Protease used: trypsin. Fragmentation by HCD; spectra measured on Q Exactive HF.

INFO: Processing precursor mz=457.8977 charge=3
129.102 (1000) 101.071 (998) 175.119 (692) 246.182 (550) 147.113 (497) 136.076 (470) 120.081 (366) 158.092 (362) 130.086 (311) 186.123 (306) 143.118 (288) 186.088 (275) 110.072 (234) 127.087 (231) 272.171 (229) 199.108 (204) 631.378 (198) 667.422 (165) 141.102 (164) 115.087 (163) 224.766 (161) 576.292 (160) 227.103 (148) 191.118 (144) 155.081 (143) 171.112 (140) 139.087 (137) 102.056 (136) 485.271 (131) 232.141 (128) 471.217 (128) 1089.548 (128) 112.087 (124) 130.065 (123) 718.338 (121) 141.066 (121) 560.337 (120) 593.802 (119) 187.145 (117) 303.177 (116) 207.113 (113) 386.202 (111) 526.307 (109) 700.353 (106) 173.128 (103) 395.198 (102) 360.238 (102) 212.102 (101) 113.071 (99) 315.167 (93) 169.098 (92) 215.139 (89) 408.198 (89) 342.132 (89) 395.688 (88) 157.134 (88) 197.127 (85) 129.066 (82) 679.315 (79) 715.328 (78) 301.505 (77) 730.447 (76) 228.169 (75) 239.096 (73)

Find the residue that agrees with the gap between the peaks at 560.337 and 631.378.
They sit 71.041 apart, and that matches alanine (A) (residue mass 71.037).

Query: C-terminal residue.
Lysine (K).

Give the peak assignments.
147.113 is y1 +K; 246.182 is y2 +V; 560.337 is y5 +AKD; 631.378 is y6 +A; 730.447 is y7 +V; 1089.548 is y10 +EDD; 593.802 is y11²⁺ +P; 129.066 is b1 +[Carbamidomethyl]-A; 186.088 is b2 +G; 129.102 is y1-H2O; 130.086 is y1-NH3; 228.169 is y2-H2O; 101.071 is a1; 158.092 is a2; 315.167 is AKD internal; 342.132 is PED internal; 386.202 is AAKD internal; 102.056 is imm E

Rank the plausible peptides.
[Carbamidomethyl]-AGPEDDVAAKDVK
Confidence in the match: 85%

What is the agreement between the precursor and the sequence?
Theory gives m/z 457.8965; the error is then +2.5 ppm.

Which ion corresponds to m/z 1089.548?
m/z 1089.548 is y10: the last 10 residues (EDDVAAKDVK), charge 1+.